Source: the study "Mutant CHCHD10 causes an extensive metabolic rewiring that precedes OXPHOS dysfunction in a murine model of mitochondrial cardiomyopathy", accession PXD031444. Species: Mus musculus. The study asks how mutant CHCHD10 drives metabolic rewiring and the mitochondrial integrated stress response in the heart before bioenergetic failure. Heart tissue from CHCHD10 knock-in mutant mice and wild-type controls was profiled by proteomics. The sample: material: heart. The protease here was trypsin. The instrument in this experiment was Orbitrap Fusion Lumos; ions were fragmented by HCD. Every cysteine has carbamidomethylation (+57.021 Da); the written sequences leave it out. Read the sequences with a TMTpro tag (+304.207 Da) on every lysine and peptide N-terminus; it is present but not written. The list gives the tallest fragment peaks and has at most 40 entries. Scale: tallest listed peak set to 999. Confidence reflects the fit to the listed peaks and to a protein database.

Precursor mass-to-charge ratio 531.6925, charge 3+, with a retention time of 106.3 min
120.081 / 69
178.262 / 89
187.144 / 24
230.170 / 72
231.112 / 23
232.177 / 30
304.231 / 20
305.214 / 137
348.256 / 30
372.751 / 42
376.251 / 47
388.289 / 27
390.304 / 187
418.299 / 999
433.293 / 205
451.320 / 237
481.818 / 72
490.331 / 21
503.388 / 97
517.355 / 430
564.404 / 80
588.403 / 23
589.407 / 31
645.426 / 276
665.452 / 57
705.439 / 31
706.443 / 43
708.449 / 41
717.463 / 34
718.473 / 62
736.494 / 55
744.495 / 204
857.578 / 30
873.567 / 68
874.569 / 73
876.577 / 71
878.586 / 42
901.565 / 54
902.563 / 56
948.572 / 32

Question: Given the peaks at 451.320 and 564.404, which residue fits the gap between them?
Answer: Gap 113.084: leucine or isoleucine (L/I), residue mass 113.084.

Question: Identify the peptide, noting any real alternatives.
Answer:
1. LLNVLATIK, 0.99

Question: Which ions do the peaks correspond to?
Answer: 305.214 -> cleaved tag, 390.304 -> a1, 418.299 -> b1, 451.320 -> y1, 503.388 -> a2, 564.404 -> y2, 645.426 -> b3, 665.452 -> y3, 718.473 -> y4-H2O, 736.494 -> y4, 744.495 -> b4, 857.578 -> b5